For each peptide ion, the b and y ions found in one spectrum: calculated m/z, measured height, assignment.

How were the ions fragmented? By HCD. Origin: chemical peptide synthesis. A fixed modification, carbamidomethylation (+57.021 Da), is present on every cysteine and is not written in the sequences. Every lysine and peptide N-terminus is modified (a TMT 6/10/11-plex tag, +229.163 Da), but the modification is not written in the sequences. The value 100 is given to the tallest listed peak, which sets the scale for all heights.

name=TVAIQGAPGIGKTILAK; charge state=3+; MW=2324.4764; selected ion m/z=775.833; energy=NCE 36
m/z;intensity [%];Ion
728.4868;100.0;y10²⁺
870.5247;52.0;b7
501.3234;50.0;b3
376.2757;43.0;y1
614.4075;41.0;b4
792.5161;40.0;y12²⁺
430.2863;33.0;b2
856.5453;33.0;y13²⁺
331.2179;30.0;b1
948.6060;29.0;y15²⁺
742.4661;28.0;b5
913.0874;26.0;y14²⁺
799.4875;25.0;b6
594.9077;23.0;y7²⁺
560.3969;21.0;y3
447.3128;20.0;y2
883.5507;17.0;b14²⁺
998.1401;17.0;y16²⁺
774.5287;16.0;y5
827.0086;16.0;b13²⁺
1455.9663;16.0;y10
940.0927;15.0;b15²⁺
1188.8080;15.0;y7
764.0054;13.0;y11²⁺
673.4810;12.0;y4
975.6113;9.0;b16²⁺
1024.5989;8.0;b9
1137.6830;8.0;b10
651.4497;7.0;y8²⁺
566.3969;5.0;y6²⁺
1194.7043;4.0;b11
1584.0249;4.0;y12
679.9604;2.0;y9²⁺

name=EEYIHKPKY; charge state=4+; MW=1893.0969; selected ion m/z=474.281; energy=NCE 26
m/z;intensity [%];Ion
636.3918;100.0;y3
420.2447;81.0;b6³⁺
764.4028;53.0;b4
497.3285;49.0;y4²⁺
565.8580;49.0;y5²⁺
651.3187;41.0;b3
451.2345;33.0;b5²⁺
629.8635;21.0;b6²⁺
488.2554;14.0;b2
318.6996;12.0;y3²⁺
377.5744;9.0;y5³⁺
539.3391;5.0;y2
469.6235;4.0;y7³⁺
182.0812;2.0;y1
359.2128;2.0;b1
622.4000;2.0;y6²⁺
415.2691;1.0;y6³⁺
512.6377;1.0;y8³⁺

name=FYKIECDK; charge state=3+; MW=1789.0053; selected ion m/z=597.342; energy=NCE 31
m/z;intensity [%];Ion
707.8757;100.0;b7²⁺
376.2757;69.0;y1
570.3469;52.0;b5²⁺
707.3942;47.0;y7²⁺
651.3333;35.0;y3
505.8256;28.0;b4²⁺
780.3759;26.0;y4
449.2836;25.0;b3²⁺
625.8625;23.0;y6²⁺
377.2386;17.0;b1
893.4600;14.0;y5
650.3622;12.0;b6²⁺
491.3027;10.0;y2
540.3019;9.0;b2
326.1703;1.0;y3²⁺

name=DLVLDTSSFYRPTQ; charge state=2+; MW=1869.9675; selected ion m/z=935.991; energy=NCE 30
m/z;intensity [%];Ion
785.4606;100.0;b5
557.3496;84.0;b3
1086.5215;78.0;y9
763.8961;74.0;y13²⁺
458.2812;65.0;b2
345.1971;61.0;b1
1314.6324;38.0;y11
670.4337;30.0;b4
1201.5483;29.0;y10
862.9565;16.0;b13²⁺
1526.7849;16.0;y13
1413.7009;15.0;y12
985.4738;14.0;y8
886.5083;10.0;b6
898.4418;10.0;y7
811.4097;8.0;y6
973.5403;8.0;b7
501.2780;7.0;y4
664.3413;7.0;y5
1060.5724;7.0;b8
147.0764;6.0;y1
1207.6407;6.0;b9
248.1241;4.0;y2
812.4326;4.0;b12²⁺
1370.7041;4.0;b10

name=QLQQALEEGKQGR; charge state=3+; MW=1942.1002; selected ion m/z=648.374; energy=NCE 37
m/z;intensity [%];Ion
358.2288;100.0;b1
599.3714;84.0;b3
387.7428;73.0;y5²⁺
798.4671;72.0;b5
471.3128;69.0;b2
793.4466;68.0;y12²⁺
452.2641;62.0;y6²⁺
727.4300;60.0;b4
885.0015;54.0;b12²⁺
175.1190;33.0;y1
736.9046;30.0;y11²⁺
774.4783;30.0;y5
1032.5636;29.0;y7
903.5209;24.0;y6
911.5512;22.0;b6
1216.6847;22.0;y9
1145.6476;21.0;y8
608.8460;20.0;y9²⁺
1040.5938;20.0;b7
672.8753;18.0;y10²⁺
232.1404;15.0;y2
792.4615;15.0;b10²⁺
359.2321;14.0;y4²⁺
1169.6364;14.0;b8
573.3275;13.0;y8²⁺
1344.7433;13.0;y10
360.1990;12.0;y3
516.7854;12.0;y7²⁺
856.4908;8.0;b11²⁺
1472.8019;6.0;y11
1585.8860;5.0;y12
1226.6578;4.0;b9
717.4569;3.0;y4

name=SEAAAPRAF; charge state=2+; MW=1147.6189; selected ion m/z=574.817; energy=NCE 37
m/z;intensity [%];Ion
659.3562;100.0;b5
588.3190;76.0;b4
456.7587;46.0;b7²⁺
703.3886;31.0;y7
517.2819;25.0;b3
446.2448;21.0;b2
490.2773;16.0;y4
832.4312;14.0;y8
632.3515;11.0;y6
317.2022;10.0;b1
166.0863;9.0;y1
561.3143;9.0;y5
492.2772;8.0;b8²⁺
756.4089;3.0;b6
393.2245;1.0;y3

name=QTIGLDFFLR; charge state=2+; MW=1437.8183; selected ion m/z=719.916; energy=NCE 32
m/z;intensity [%];Ion
582.3398;100.0;y4
857.4930;98.0;b6
175.1190;35.0;y1
1081.6040;33.0;y9
358.2288;31.0;b1
1004.5614;25.0;b7
1151.6299;22.0;b8
867.4723;20.0;y7
459.2765;17.0;b2
572.3605;17.0;b3
980.5564;12.0;y8
1264.7139;12.0;b9
742.4661;11.0;b5
629.3820;8.0;b4
288.2030;4.0;y2
697.3668;4.0;y5
435.2714;3.0;y3
810.4509;2.0;y6

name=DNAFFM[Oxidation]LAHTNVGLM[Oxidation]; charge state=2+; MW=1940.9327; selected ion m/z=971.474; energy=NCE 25
m/z;intensity [%];Ion
803.8979;100.0;b12²⁺
888.9507;91.0;b14²⁺
754.3637;49.0;b11²⁺
832.4086;48.0;b13²⁺
697.3422;20.0;b10²⁺
787.3767;17.0;y7
1155.5706;17.0;b8
646.8184;13.0;b9²⁺
549.2701;11.0;y5
650.3178;11.0;y6
345.1971;10.0;b1
435.2272;10.0;y4
1292.6295;10.0;b9
1084.5334;9.0;b7
166.0532;8.0;y1
336.1588;8.0;y3
824.4140;8.0;b5
858.4138;8.0;y8
530.2772;7.0;b3
677.3456;7.0;b4
633.3045;4.0;y11²⁺
1393.6772;4.0;b10
279.1373;3.0;y2
459.2401;2.0;b2

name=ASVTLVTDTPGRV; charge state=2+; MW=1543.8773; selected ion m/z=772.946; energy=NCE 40
m/z;intensity [%];Ion
529.3093;100.0;y5
388.2393;52.0;b2
588.3555;52.0;b4
701.4395;50.0;b5
301.2073;40.0;b1
487.3078;32.0;b3
1016.5825;30.0;b8
428.2616;27.0;y4
800.5079;24.0;b6
745.3839;10.0;y7
1058.5841;10.0;y10
1244.6844;9.0;y12
714.4064;7.0;b12²⁺
844.4523;6.0;y8
901.5556;5.0;b7
957.5364;5.0;y9
274.1874;3.0;y2
331.2088;3.0;y3
644.3362;3.0;y6
1117.6302;3.0;b9
1157.6525;3.0;y11

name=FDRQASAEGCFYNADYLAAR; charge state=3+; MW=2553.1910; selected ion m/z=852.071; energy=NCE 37
m/z;intensity [%];Ion
593.3406;100.0;y5
981.4361;56.0;b15²⁺
676.3168;53.0;b10²⁺
893.4476;44.0;y8
175.1190;43.0;y1
749.8510;36.0;b11²⁺
567.7907;30.0;b8²⁺
1056.5109;30.0;y9
888.4041;27.0;b13²⁺
492.2656;26.0;b2
831.3826;26.0;b12²⁺
779.4046;24.0;y7
708.3675;23.0;y6
1031.9736;17.0;y18²⁺
596.3014;15.0;b9²⁺
1203.5793;14.0;y10
317.1932;13.0;y3
467.7508;12.0;b6²⁺
1420.6315;11.0;y12
377.2386;10.0;b1
1005.5315;10.0;b7
246.1561;7.0;y2
430.2773;7.0;y4
503.2694;7.0;b7²⁺
324.6870;6.0;b3²⁺
648.3667;6.0;b3

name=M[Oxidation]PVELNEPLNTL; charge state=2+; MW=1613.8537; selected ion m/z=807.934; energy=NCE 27
m/z;intensity [%];Ion
1058.5389;100.0;b7
557.3293;55.0;y5
1268.6758;24.0;b9
815.4534;19.0;b5
929.4964;19.0;b6
702.3694;18.0;b4
377.2056;14.0;b1
573.3268;13.0;b3
233.1496;10.0;y2
347.1925;10.0;y3
800.4149;8.0;y7
1382.7188;5.0;b10
686.3719;4.0;y6
132.1019;1.0;y1
1042.5415;1.0;y9

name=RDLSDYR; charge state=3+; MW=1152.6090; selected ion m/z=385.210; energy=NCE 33
m/z;intensity [%];Ion
408.7243;100.0;b5²⁺
338.1823;95.0;y2
251.1528;23.0;b2²⁺
175.1190;12.0;y1
540.2413;9.0;y4
351.2108;7.0;b4²⁺
453.2092;7.0;y3
193.6393;5.0;b1²⁺
653.3253;4.0;y5
490.2560;3.0;b6²⁺
307.6948;2.0;b3²⁺
768.3522;1.0;y6

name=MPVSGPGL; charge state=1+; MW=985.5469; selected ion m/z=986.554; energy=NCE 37
m/z;intensity [%];Ion
361.2107;100.0;b1
286.1761;49.0;y3
557.3318;30.0;b3
458.2635;26.0;b2
644.3639;20.0;b4
343.1976;17.0;y4
626.3508;17.0;y7
701.3854;13.0;b5
430.2296;10.0;y5
855.4596;2.0;b7
189.1234;1.0;y2

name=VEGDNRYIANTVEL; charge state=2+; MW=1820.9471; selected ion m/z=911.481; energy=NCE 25
m/z;intensity [%];Ion
845.9335;100.0;b13²⁺
781.4122;76.0;b12²⁺
630.3297;55.0;b4
1192.6321;38.0;y10
731.8781;23.0;b11²⁺
329.2386;11.0;b1
458.2812;11.0;b2
681.3542;9.0;b10²⁺
1364.6804;6.0;y12
1493.7230;6.0;y13
588.8141;5.0;b8²⁺
624.3327;4.0;b9²⁺
1176.6211;4.0;b8
900.4736;3.0;b6
261.1445;2.0;y2
360.2129;2.0;y3
1247.6582;2.0;b9
1361.7010;2.0;b10
1462.7488;2.0;b11
1561.8171;2.0;b12